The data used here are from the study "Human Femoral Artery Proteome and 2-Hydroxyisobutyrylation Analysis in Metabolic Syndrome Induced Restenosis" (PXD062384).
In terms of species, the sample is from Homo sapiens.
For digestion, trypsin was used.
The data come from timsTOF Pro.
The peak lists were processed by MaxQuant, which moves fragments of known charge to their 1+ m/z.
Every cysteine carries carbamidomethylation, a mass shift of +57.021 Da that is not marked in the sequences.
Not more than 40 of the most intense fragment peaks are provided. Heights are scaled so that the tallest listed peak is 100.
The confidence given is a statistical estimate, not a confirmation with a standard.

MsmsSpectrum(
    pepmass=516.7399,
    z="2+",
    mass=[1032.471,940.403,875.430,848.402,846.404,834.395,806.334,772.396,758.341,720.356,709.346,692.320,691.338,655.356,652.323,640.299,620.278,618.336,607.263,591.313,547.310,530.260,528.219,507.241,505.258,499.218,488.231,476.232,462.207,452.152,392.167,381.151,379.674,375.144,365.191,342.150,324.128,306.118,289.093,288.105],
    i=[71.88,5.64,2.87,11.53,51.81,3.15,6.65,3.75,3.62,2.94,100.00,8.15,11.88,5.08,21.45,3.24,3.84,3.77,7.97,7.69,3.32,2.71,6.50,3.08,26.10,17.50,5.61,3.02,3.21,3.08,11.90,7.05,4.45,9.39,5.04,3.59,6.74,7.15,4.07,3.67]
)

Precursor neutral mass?
1031.465 Da. Working: subtract the proton mass 1.00728 from the m/z, then multiply by 2.

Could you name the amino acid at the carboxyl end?
Arginine (R).

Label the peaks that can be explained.
392.167 -> y3 +GCR | 505.258 -> y4 +I | 652.323 -> y5 +F | 709.346 -> y6 +G | 846.404 -> y7 +H | 488.231 -> y8(2+) +E | 324.128 -> b3 +GEH | 381.151 -> b4 +G | 528.219 -> b5 +F | 375.144 -> y3-NH3 | 692.320 -> y6-NH3 | 306.118 -> b3-H2O | 1032.471 -> p

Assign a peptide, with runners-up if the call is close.
GEHGFIGCR
ID confidence: 0.99

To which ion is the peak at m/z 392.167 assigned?
m/z 392.167 is due to y3, that is, the last 3 residues (GCR), charge 1+.